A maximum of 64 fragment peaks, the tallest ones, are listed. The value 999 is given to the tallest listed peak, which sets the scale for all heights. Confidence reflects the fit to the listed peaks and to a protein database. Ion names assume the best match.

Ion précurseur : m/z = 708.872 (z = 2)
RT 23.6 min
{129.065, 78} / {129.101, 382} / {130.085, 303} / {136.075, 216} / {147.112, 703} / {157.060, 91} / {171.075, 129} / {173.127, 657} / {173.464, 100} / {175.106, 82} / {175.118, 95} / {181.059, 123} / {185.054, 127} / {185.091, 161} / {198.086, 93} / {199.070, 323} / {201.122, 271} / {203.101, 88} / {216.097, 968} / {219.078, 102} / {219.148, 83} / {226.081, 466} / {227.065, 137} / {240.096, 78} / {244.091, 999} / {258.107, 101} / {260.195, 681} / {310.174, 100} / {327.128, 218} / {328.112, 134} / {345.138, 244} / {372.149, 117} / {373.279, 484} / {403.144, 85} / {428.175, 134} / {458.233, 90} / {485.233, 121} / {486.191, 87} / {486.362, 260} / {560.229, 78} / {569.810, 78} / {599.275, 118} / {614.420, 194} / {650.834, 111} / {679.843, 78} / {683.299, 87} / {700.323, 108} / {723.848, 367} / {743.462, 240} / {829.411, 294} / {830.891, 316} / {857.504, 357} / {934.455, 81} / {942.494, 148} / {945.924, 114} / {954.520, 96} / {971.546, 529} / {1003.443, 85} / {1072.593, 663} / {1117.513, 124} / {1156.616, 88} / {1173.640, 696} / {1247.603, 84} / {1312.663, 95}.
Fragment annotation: 129.101 y1-H2O; 130.085 y1-NH3; 147.112 y1; 175.106 internal TT-CO; 185.091 internal TT-H2O; 203.101 internal TT; 216.097 a2; 226.081 b2-H2O; 227.065 b2-NH3; 240.096 internal EQ-H2O; 244.091 b2; 258.107 internal EQ; 260.195 y2; 327.128 b3-H2O; 328.112 b3-NH3; 345.138 b3; 372.149 internal NEQ; 373.279 y3; 428.175 b4-H2O; 485.233 internal NEQI; 486.191 internal NNEQ; 486.362 y4; 560.229 b5; 614.420 y5; 743.462 y6; 857.504 y7; 954.520 y8-NH3; 971.546 y8; 1072.593 y9; 1156.616 y10-NH3; 1173.640 y10
Call: NETTNNEQIILK (0.99)
Elemental formula: C59H101N17O23; Calculated mass: 1415.7256 Da; Matched intensity: 66%; Bond coverage: 10 of 11; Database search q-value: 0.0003; Neutral mass: 1415.729 Da; Residues the ladder does not order: N1-E2

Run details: Recorded for this sample: organism: mouse gut microbiome with Escherichia coli spike-in; material: feces peptides spiked with E. coli peptides; treatment: 13C-labeled E. coli peptide spike-in; dose: 50 atom% 13C. Digest: trypsin. For these measurements the instrument was Orbitrap Fusion and fragmentation was done by HCD.